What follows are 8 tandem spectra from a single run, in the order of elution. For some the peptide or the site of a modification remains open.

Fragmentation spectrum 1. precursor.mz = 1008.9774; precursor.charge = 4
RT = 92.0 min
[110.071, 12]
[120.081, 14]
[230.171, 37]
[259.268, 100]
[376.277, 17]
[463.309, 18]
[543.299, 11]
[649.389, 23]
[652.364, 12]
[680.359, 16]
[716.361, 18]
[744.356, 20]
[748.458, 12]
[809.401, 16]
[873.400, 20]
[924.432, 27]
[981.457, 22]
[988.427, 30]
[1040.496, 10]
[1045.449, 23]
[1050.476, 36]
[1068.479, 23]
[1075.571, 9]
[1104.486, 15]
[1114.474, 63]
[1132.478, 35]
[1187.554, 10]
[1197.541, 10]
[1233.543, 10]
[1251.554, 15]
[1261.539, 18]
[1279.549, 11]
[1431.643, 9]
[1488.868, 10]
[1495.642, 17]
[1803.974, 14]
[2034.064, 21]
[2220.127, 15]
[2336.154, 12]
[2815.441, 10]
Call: [TMT6plex]-EM[Oxidation]THEDGSFFSALDADTEGEEGK[TMT6plex]YYVWSK[TMT6plex] selected as M+1, 99%
Modified residues: a TMT 6/10/11-plex tag on the N-terminus, oxidation on M2, a TMT 6/10/11-plex tag on K23 and a TMT 6/10/11-plex tag on K29
Calculated mass: 4030.9027 Da
Measured neutral mass: 4031.880 Da (M+1 peak)
Assigned peaks:
[110.071, 12] imm H
[120.081, 14] imm F
[230.171, 37] tag ion
[259.268, 100] ?
[376.277, 17] y_1
[463.309, 18] y_2
[543.299, 11] b_3-CH4SO
[649.389, 23] y_3
[652.364, 12] ?
[680.359, 16] b_4-CH4SO
[716.361, 18] a_4
[744.356, 20] b_4
[748.458, 12] y_4
[809.401, 16] b_5-CH4SO
[873.400, 20] b_5
[924.432, 27] b_6-CH4SO
[981.457, 22] b_7-CH4SO
[988.427, 30] b_6
[1040.496, 10] ?
[1045.449, 23] b_7
[1050.476, 36] ?
[1068.479, 23] b_8-CH4SO
[1075.571, 9] ?
[1104.486, 15] a_8
[1114.474, 63] b_8-H2O
[1132.478, 35] b_8
[1187.554, 10] ?
[1197.541, 10] ?
[1233.543, 10] ?
[1251.554, 15] a_9
[1261.539, 18] b_9-H2O
[1279.549, 11] b_9
[1431.643, 9] ?
[1488.868, 10] y_8
[1495.642, 17] b_11-H2O
[1803.974, 14] y_11
[2034.064, 21] y_13
[2220.127, 15] y_15
[2336.154, 12] ?
[2815.441, 10] ?

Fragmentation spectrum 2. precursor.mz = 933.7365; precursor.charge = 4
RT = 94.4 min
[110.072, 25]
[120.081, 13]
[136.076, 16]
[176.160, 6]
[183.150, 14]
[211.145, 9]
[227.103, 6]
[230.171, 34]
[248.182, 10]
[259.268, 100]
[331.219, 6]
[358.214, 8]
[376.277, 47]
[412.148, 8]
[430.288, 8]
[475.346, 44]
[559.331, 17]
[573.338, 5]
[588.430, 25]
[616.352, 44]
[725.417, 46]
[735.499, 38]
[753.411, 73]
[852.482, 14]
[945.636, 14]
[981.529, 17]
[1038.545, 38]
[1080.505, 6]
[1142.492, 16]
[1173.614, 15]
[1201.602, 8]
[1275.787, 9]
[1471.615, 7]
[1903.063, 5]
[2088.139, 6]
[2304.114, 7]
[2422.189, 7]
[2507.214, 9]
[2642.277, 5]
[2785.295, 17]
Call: [TMT6plex]-TVEGHVEGYIAEEPRGEYGFGYDPIFIVK[TMT6plex] selected as M+2, 99%
Modified residues: a TMT 6/10/11-plex tag on the N-terminus and a TMT 6/10/11-plex tag on K29
Calculated mass: 3728.9132 Da
Measured neutral mass: 3730.917 Da (M+2 peak)
Assigned peaks:
[110.072, 25] imm H
[120.081, 13] imm F
[136.076, 16] imm Y
[176.160, 6] ?
[183.150, 14] internal PI-CO
[211.145, 9] internal PI
[227.103, 6] internal EP
[230.171, 34] tag ion
[248.182, 10] ?
[259.268, 100] ?
[331.219, 6] b_1
[358.214, 8] internal PIF
[376.277, 47] y_1
[412.148, 8] ?
[430.288, 8] b_2
[475.346, 44] y_2
[559.331, 17] b_3
[573.338, 5] ?
[588.430, 25] y_3
[616.352, 44] b_4
[725.417, 46] a_5
[735.499, 38] y_4
[753.411, 73] b_5
[852.482, 14] b_6
[945.636, 14] y_6
[981.529, 17] b_7
[1038.545, 38] b_8
[1080.505, 6] ?
[1142.492, 16] ?
[1173.614, 15] a_9
[1201.602, 8] b_9
[1275.787, 9] ?
[1471.615, 7] ?
[1903.063, 5] ?
[2088.139, 6] ?
[2304.114, 7] ?
[2422.189, 7] ?
[2507.214, 9] b_21
[2642.277, 5] ?
[2785.295, 17] b_23

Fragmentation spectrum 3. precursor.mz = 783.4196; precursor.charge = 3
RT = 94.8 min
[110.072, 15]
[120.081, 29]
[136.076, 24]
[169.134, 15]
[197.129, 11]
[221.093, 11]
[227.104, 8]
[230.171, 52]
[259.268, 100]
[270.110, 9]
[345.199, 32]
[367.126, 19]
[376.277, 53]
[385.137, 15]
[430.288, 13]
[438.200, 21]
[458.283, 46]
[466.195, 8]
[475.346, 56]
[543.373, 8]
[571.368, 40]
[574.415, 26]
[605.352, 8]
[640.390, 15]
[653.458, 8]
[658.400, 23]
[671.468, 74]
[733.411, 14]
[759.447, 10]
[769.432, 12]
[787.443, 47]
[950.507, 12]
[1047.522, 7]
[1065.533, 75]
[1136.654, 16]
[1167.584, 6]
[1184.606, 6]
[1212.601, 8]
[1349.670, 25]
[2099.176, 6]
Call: [TMT6plex]-DLLSEYDFPGDD[Dehydrated]VPVVK[TMT6plex], 45%; or [TMT6plex]-DLLSEYDFPGD[Dehydrated]DVPVVK[TMT6plex], 45%
Measured neutral mass: 2347.237 Da
Assigned peaks under the best match:
[110.072, 15] ?
[120.081, 29] imm F
[136.076, 24] imm Y
[169.134, 15] internal VP-CO
[197.129, 11] internal VP
[221.093, 11] ?
[227.104, 8] ?
[230.171, 52] tag ion
[259.268, 100] ?
[270.110, 9] internal PGD
[345.199, 32] b_1
[367.126, 19] internal PGDD[Dehydrated]
[376.277, 53] y_1
[385.137, 15] ?
[430.288, 13] a_2
[438.200, 21] ?
[458.283, 46] b_2
[466.195, 8] internal PGDD[Dehydrated]V
[475.346, 56] y_2
[543.373, 8] a_3
[571.368, 40] b_3
[574.415, 26] y_3
[605.352, 8] ?
[640.390, 15] b_4-H2O
[653.458, 8] y_4-H2O
[658.400, 23] b_4
[671.468, 74] y_4
[733.411, 14] ?
[759.447, 10] a_5
[769.432, 12] b_5-H2O
[787.443, 47] b_5
[950.507, 12] b_6
[1047.522, 7] b_7-H2O
[1065.533, 75] b_7
[1136.654, 16] y_9
[1167.584, 6] ?
[1184.606, 6] a_8
[1212.601, 8] b_8
[1349.670, 25] ?
[2099.176, 6] ?

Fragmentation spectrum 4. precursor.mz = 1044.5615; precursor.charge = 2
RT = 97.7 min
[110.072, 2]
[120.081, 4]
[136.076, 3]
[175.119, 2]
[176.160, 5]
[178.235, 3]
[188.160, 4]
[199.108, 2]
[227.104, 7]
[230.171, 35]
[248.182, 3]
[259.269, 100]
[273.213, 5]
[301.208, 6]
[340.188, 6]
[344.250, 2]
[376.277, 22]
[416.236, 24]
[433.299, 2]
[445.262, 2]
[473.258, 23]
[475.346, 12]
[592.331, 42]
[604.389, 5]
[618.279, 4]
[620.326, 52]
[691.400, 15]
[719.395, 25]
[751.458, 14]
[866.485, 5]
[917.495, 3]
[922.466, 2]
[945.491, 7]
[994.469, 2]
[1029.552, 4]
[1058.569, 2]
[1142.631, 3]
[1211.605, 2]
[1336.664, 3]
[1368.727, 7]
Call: [TMT6plex]-ADGFVPELYDFEVK[TMT6plex] selected as M+1, 99%
Modified residues: a TMT 6/10/11-plex tag on the N-terminus and a TMT 6/10/11-plex tag on K14
Calculated mass: 2086.1029 Da
Measured neutral mass: 2087.108 Da (M+1 peak)
Assigned peaks:
[110.072, 2] ?
[120.081, 4] imm F
[136.076, 3] imm Y
[175.119, 2] ?
[176.160, 5] ?
[178.235, 3] ?
[188.160, 4] ?
[199.108, 2] internal PE-CO
[227.104, 7] internal PE
[230.171, 35] tag ion
[248.182, 3] ?
[259.269, 100] ?
[273.213, 5] a_1
[301.208, 6] b_1
[340.188, 6] internal PEL
[344.250, 2] ?
[376.277, 22] y_1
[416.236, 24] b_2
[433.299, 2] ?
[445.262, 2] a_3
[473.258, 23] b_3
[475.346, 12] y_2
[592.331, 42] a_4
[604.389, 5] y_3
[618.279, 4] internal PELYD
[620.326, 52] b_4
[691.400, 15] a_5
[719.395, 25] b_5
[751.458, 14] y_4
[866.485, 5] y_5
[917.495, 3] a_7
[922.466, 2] ?
[945.491, 7] b_7
[994.469, 2] ?
[1029.552, 4] y_6
[1058.569, 2] b_8
[1142.631, 3] y_7
[1211.605, 2] ?
[1336.664, 3] b_10
[1368.727, 7] y_9

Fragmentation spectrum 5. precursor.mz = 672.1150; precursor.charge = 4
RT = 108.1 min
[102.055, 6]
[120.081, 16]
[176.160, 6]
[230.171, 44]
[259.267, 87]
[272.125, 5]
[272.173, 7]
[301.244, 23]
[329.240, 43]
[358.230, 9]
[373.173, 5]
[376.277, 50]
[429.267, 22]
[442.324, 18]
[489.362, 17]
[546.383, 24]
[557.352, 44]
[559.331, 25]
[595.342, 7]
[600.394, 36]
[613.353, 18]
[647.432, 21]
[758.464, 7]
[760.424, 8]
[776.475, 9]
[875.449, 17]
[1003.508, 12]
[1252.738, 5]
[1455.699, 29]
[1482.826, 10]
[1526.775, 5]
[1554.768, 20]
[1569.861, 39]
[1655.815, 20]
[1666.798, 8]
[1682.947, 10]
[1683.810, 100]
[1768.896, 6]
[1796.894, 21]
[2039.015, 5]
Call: [TMT6plex]-QAPSFDQLSTEVEILETGIK[TMT6plex] with a sodium ion in place of a proton (+21.982 Da) (unlocalised), 90%
Measured neutral mass: 2684.431 Da
Assigned peaks:
[102.055, 6] imm E
[120.081, 16] imm F
[176.160, 6] ?
[230.171, 44] tag ion
[259.267, 87] ?
[272.125, 5] ?
[272.173, 7] ?
[301.244, 23] ?
[329.240, 43] ?
[358.230, 9] b_1
[373.173, 5] ?
[376.277, 50] y_1
[429.267, 22] b_2
[442.324, 18] ?
[489.362, 17] y_2
[546.383, 24] y_3
[557.352, 44] ?
[559.331, 25] ?
[595.342, 7] b_4-H2O
[600.394, 36] ?
[613.353, 18] b_4
[647.432, 21] y_4
[758.464, 7] y_5-H2O
[760.424, 8] b_5
[776.475, 9] y_5
[875.449, 17] b_6
[1003.508, 12] b_7
[1252.738, 5] ?
[1455.699, 29] b_11
[1482.826, 10] y_11
[1526.775, 5] a_12
[1554.768, 20] b_12
[1569.861, 39] y_12
[1655.815, 20] a_13
[1666.798, 8] b_13-NH3
[1682.947, 10] y_13
[1683.810, 100] b_13
[1768.896, 6] a_14
[1796.894, 21] b_14
[2039.015, 5] b_16

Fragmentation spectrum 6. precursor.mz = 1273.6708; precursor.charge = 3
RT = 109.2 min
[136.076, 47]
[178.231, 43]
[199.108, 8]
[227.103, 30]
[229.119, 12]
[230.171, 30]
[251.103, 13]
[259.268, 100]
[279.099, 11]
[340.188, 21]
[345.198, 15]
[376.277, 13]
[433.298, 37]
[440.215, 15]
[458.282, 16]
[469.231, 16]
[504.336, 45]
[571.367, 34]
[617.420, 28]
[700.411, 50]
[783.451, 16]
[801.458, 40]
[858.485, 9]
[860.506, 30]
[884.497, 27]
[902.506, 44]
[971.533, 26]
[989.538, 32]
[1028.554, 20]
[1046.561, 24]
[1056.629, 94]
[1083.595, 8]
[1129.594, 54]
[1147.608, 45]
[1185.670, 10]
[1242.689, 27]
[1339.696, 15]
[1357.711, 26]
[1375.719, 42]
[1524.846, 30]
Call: [TMT6plex]-DIIETTSGTIDYVELYSYPELEPVNEIAGK[TMT6plex] selected as M+2, 99%
Modified residues: a TMT 6/10/11-plex tag on the N-terminus and a TMT 6/10/11-plex tag on K30
Calculated mass: 3815.9650 Da
Measured neutral mass: 3817.991 Da (M+2 peak)
Assigned peaks:
[136.076, 47] imm Y
[178.231, 43] ?
[199.108, 8] internal PE-CO
[227.103, 30] internal PE
[229.119, 12] internal ID
[230.171, 30] tag ion
[251.103, 13] internal YS
[259.268, 100] ?
[279.099, 11] internal DY
[340.188, 21] internal PEL
[345.198, 15] b_1
[376.277, 13] y_1
[433.298, 37] y_2
[440.215, 15] internal EPVN
[458.282, 16] b_2
[469.231, 16] internal PELE
[504.336, 45] y_3
[571.367, 34] b_3
[617.420, 28] y_4
[700.411, 50] b_4
[783.451, 16] b_5-H2O
[801.458, 40] b_5
[858.485, 9] ?
[860.506, 30] y_6
[884.497, 27] b_6-H2O
[902.506, 44] b_6
[971.533, 26] b_7-H2O
[989.538, 32] b_7
[1028.554, 20] b_8-H2O
[1046.561, 24] b_8
[1056.629, 94] y_8
[1083.595, 8] ?
[1129.594, 54] b_9-H2O
[1147.608, 45] b_9
[1185.670, 10] y_9
[1242.689, 27] b_10-H2O
[1339.696, 15] ?
[1357.711, 26] b_11-H2O
[1375.719, 42] b_11
[1524.846, 30] y_12

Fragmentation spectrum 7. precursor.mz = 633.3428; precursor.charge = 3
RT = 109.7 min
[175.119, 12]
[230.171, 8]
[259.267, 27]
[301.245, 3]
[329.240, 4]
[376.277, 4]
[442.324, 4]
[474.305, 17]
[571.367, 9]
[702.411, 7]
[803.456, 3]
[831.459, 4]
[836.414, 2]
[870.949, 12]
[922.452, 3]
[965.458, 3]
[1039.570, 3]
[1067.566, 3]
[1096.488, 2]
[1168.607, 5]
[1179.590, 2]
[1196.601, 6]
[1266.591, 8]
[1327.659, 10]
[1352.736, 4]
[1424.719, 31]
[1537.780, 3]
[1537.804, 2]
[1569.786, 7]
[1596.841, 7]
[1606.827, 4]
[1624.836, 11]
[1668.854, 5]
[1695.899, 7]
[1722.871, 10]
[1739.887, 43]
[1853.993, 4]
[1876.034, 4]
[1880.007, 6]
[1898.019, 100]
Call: [TMT6plex]-VLEMTIEELDLSVR, carrying a sodium ion in place of a proton (+21.982 Da) at an undetermined site, 90%
Measured neutral mass: 1897.007 Da
Assigned peaks:
[175.119, 12] y_1
[230.171, 8] tag ion
[259.267, 27] ?
[301.245, 3] a_1
[329.240, 4] b_1
[376.277, 4] ?
[442.324, 4] b_2
[474.305, 17] y_4
[571.367, 9] b_3
[702.411, 7] b_4
[803.456, 3] b_5
[831.459, 4] y_7
[836.414, 2] ?
[870.949, 12] ?
[922.452, 3] ?
[965.458, 3] y_8-NH3
[1039.570, 3] a_7
[1067.566, 3] b_7
[1096.488, 2] ?
[1168.607, 5] a_8
[1179.590, 2] y_10-NH3
[1196.601, 6] b_8
[1266.591, 8] ?
[1327.659, 10] y_11
[1352.736, 4] ?
[1424.719, 31] b_10
[1537.780, 3] ?
[1537.804, 2] b_11
[1569.786, 7] y_13
[1596.841, 7] a_12
[1606.827, 4] b_12-H2O
[1624.836, 11] b_12
[1668.854, 5] ?
[1695.899, 7] ?
[1722.871, 10] ?
[1739.887, 43] ?
[1853.993, 4] ?
[1876.034, 4] ?
[1880.007, 6] ?
[1898.019, 100] parent

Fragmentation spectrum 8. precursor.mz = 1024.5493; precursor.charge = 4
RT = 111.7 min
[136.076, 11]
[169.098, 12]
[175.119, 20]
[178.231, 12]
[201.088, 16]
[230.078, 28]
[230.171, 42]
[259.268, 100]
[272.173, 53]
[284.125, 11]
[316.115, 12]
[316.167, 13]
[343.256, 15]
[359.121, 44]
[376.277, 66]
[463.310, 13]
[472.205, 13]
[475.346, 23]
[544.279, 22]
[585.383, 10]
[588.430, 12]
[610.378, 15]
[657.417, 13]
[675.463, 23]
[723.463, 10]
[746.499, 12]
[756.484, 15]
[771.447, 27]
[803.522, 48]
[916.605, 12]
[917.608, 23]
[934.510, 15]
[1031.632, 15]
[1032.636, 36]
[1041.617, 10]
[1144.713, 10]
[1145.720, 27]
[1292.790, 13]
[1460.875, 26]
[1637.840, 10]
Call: [TMT6plex]-SVQLVN[Deamidated]GIDEDM[Oxidation]NSYTVGPIVANGDPIGAVVIFSK[TMT6plex] selected as M+1, 40%; or [TMT6plex]-SVQLVNGIDEDM[Oxidation]NSYTVGPIVANGDPIGAVVIFSK[TMT6plex] selected as M+2, 20%
Measured neutral mass: 4094.168 Da (M+1 peak)
Assigned peaks under the best match:
[136.076, 11] imm Y
[169.098, 12] ?
[175.119, 20] ?
[178.231, 12] ?
[201.088, 16] ?
[230.078, 28] ?
[230.171, 42] tag ion
[259.268, 100] ?
[272.173, 53] ?
[284.125, 11] ?
[316.115, 12] ?
[316.167, 13] ?
[343.256, 15] ?
[359.121, 44] ?
[376.277, 66] y_1
[463.310, 13] y_2
[472.205, 13] ?
[475.346, 23] ?
[544.279, 22] ?
[585.383, 10] ?
[588.430, 12] ?
[610.378, 15] y_3
[657.417, 13] b_4
[675.463, 23] ?
[723.463, 10] y_4
[746.499, 12] ?
[756.484, 15] b_5
[771.447, 27] ?
[803.522, 48] ?
[916.605, 12] ?
[917.608, 23] ?
[934.510, 15] ?
[1031.632, 15] ?
[1032.636, 36] y_8-NH3
[1041.617, 10] b_8
[1144.713, 10] ?
[1145.720, 27] y_9-NH3
[1292.790, 13] ?
[1460.875, 26] ?
[1637.840, 10] ?

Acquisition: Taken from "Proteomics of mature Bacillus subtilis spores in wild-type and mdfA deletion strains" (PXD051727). Sample source (organism): Bacillus subtilis PY79. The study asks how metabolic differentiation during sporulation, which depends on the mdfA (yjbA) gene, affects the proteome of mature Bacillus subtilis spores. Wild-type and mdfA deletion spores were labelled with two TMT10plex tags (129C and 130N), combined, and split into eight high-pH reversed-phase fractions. Sample details: strain: PY79; material: mature spores; extract: high pH reversed-phase peptide fraction; fraction: 3. Protein cleavage by trypsin. Source instrument: Orbitrap Fusion.